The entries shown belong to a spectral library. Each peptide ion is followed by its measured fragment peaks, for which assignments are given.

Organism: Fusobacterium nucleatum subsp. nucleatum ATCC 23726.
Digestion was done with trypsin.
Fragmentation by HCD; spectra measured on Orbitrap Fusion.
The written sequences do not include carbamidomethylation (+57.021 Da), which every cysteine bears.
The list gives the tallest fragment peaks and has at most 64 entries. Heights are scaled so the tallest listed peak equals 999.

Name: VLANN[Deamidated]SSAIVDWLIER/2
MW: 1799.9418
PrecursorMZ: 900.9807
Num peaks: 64
147.113 50
157.061 39 SS-H2O internal
157.134 43 LA-CO internal
158.093 44 y1-NH3
159.092 137 immonium W
169.061 38
169.098 50
173.454 248
175.072 46 SS internal
175.119 255 y1
183.150 47
185.129 71 LA internal
185.165 714 a2
186.088 133 AN internal
197.129 46
211.144 40
213.160 713 b2
215.139 47
227.176 37 LI internal
228.135 88
230.078 37 NN[Deamidated] internal
260.198 46
265.156 56
272.088 65
272.161 47 SAI internal
284.198 148 b3
287.136 41 y2-NH3
299.172 43 LAN internal
304.162 158 y2
317.110 59 NN[Deamidated]S internal
343.126 61
353.219 49
361.136 52 N[Deamidated]SSA internal
388.148 39 ANN[Deamidated]S internal
400.220 45 y3-NH3
417.247 139 y3
422.131 44
440.142 86
458.154 86
530.332 182 y4
633.311 86
672.298 58
716.411 999 y5
743.335 90
746.400 46
831.438 387 y6
929.413 208
930.508 641 y7
1013.554 86
1042.498 69
1043.591 467 y8
1114.627 257 y9
1201.660 533 y10
1216.615 54
1288.693 362 y11
1357.711 70
1385.703 53 y12-H2O
1386.701 64 y12-NH3
1403.720 324 y12
1500.738 63 y13-NH3
1517.762 135 y13
1571.776 50 y14-NH3
1588.798 86 y14
1589.802 107 y14 isotope
How sure: almost certain, 99%